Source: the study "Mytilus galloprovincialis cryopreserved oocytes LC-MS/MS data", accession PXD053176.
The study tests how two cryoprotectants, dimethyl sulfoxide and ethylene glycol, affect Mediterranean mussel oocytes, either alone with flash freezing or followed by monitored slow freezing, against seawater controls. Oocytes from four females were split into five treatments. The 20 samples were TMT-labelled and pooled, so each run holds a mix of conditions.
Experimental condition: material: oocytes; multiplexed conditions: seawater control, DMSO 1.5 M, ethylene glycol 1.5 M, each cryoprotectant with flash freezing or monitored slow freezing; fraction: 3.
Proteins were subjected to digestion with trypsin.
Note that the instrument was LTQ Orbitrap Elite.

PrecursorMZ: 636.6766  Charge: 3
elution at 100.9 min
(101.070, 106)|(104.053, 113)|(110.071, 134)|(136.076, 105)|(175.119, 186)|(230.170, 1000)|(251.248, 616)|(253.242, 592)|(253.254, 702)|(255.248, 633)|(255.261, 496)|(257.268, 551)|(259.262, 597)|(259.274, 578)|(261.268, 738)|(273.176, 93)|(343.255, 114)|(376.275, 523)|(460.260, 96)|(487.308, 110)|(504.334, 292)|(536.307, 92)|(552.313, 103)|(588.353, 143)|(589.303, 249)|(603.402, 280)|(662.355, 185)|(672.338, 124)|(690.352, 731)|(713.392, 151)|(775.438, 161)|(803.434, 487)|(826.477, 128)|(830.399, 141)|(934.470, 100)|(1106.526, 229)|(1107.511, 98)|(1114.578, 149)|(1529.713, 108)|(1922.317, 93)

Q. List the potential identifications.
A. (tmt)-TEETIMGDQAVQK(tmt)
Certainty: 0.99

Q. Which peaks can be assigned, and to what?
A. 376.28 = y1; 504.33 = y2; 603.40 = y3; 460.26 = b2; 589.30 = b3; 690.35 = b4; 803.43 = b5; 934.47 = b6; 1106.53 = b8; 487.31 = y2-NH3; 672.34 = b4-H2O; 662.36 = a4; 775.44 = a5; 101.07 = immonium Q; 104.05 = immonium M; 230.17 = whole tag